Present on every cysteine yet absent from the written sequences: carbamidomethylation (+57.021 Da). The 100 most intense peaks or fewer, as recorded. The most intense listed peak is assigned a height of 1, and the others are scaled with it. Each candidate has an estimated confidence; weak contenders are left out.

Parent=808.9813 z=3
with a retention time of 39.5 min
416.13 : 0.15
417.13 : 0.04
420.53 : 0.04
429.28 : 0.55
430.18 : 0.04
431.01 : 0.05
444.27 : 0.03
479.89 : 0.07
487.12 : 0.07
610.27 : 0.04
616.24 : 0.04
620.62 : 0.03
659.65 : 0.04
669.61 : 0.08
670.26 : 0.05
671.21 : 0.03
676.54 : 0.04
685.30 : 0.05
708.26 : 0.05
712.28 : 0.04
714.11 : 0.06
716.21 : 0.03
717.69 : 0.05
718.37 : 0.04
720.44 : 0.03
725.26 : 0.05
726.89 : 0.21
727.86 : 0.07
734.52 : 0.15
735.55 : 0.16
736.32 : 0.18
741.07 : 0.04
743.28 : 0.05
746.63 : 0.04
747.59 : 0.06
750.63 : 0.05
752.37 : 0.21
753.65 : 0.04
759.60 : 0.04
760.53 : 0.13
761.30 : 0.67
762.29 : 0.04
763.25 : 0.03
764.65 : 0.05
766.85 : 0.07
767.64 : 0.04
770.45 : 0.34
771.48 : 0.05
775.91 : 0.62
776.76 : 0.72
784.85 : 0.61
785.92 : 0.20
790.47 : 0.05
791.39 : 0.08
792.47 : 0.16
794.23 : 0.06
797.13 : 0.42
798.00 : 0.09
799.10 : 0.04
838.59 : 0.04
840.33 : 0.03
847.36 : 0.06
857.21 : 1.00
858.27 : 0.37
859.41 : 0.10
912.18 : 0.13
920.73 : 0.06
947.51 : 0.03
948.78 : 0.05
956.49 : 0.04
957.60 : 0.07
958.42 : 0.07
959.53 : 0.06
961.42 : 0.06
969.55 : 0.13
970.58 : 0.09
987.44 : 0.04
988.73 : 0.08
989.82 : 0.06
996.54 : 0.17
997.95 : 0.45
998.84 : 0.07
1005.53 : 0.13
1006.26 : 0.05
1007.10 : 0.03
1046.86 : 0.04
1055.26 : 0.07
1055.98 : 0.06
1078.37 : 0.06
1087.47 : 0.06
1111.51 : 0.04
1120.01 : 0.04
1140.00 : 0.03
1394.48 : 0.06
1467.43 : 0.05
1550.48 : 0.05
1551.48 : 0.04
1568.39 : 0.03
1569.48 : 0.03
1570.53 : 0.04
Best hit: GEEDGPEERS[Phospho]GDETPGSEAPGDK
Certainty: secure
Modifications: phosphorylation on S10; Elemental formula: C92H142N27O48P; Mass error: -0.7 ppm; Neutral mass: 2423.922 Da
Peaks accounted for: y9 (857.21) | parent-H3PO4^3 (776.76) | b14^2 (784.85) | y9^2 (429.28) | y19^2 (997.95) | y9 iso1 (858.27) | b19-H2O^2 (996.54) | b14-H3PO4^2 (735.55) | b13^2 (734.52) | y4 (416.13) | y18^2 (969.55) | y8 (760.53) | b19^2 (1005.53) | y17-H2O^2 or y17-NH3^2 (912.18) | y5 (487.12) | y10 (958.42) | y11 (1087.47) | b4 (431.01) | b13 (1467.43) | y4 iso1 (417.13) | y6 (616.24) | b19-H3PO4^2 (956.49) | y21^2 (1120.01) | b22^2 (1140.00) | b12-H3PO4^2 (620.62) | b14 (1568.39) | b14 iso1 (1569.48)

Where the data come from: Source species: Mus musculus. Global hippocampal phosphoproteome profiling of the 5XFAD familial Alzheimer's disease mouse model versus wild-type mice across three ages (three, six and nine months) with equal numbers of males and females. These runs belong to the nine-month time point. Experimental condition: material: hippocampus; time: 9 months of age; extract: TiO2-enriched phosphopeptides. Proteolytic enzyme: trypsin. Fragmentation: CID; instrument: LTQ Orbitrap Elite. MS2 resolution: low (0.5 m/z tolerance).